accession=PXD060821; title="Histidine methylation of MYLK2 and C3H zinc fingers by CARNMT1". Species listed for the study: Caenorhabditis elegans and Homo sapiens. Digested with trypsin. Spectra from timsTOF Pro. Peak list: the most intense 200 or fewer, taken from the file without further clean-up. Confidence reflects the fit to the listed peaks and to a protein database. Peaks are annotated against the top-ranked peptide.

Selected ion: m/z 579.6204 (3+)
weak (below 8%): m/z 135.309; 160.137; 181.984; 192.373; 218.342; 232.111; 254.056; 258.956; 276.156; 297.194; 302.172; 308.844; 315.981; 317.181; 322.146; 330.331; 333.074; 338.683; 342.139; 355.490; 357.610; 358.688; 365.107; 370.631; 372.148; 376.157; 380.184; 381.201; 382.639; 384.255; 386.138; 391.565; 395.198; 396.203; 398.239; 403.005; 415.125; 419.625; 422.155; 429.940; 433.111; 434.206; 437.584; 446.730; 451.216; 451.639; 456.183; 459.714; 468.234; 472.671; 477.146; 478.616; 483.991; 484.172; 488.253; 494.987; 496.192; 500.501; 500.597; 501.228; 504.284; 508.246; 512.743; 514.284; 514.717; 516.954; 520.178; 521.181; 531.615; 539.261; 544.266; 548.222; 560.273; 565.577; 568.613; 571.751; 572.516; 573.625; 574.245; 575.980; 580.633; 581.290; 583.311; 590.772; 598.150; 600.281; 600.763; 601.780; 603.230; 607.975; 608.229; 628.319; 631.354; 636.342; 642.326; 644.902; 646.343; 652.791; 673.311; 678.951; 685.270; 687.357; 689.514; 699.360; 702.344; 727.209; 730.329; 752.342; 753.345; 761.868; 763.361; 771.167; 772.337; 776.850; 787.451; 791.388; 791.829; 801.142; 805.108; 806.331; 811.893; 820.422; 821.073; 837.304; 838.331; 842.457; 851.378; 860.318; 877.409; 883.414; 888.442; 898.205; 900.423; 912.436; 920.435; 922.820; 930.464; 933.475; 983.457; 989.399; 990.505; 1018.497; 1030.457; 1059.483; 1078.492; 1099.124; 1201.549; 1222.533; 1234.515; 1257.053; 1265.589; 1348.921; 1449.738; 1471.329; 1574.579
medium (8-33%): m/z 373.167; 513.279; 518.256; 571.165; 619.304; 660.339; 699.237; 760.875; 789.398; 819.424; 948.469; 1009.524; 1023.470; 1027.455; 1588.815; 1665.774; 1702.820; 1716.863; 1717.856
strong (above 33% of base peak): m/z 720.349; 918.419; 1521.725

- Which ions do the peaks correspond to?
  276.156: y2, 518.256: y4, 619.304: y5, 720.349: y6, 819.424: y7, 948.469: y8, 539.261: y9^2, 513.279: b4, 660.339: b5, 789.398: b6, 395.198: b6^2, 918.419: b7, 459.714: b7^2, 373.167: y3-17, 501.228: y4-17, 702.344: y6-18, 930.464: y8-18, 1059.483: y9-18, 642.326: b5-18, 900.423: b7-18, 601.780: b10-17^2, 573.625: parent-18^3, 302.172: internal-VTT, 514.284: b4+i, 820.422: y7+i

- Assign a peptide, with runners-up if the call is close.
  LRQDFEEVTTQNEK
Conf.: 0.99

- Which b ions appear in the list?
  b4, b5, b6 and b7.

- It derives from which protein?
  E3 ubiquitin-protein ligase BRE1A (RNF20, Q5VTR2, Homo sapiens), residues 349 to 362.

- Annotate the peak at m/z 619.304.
  m/z 619.304 = y5; the last 5 residues (TQNEK), charge 1+.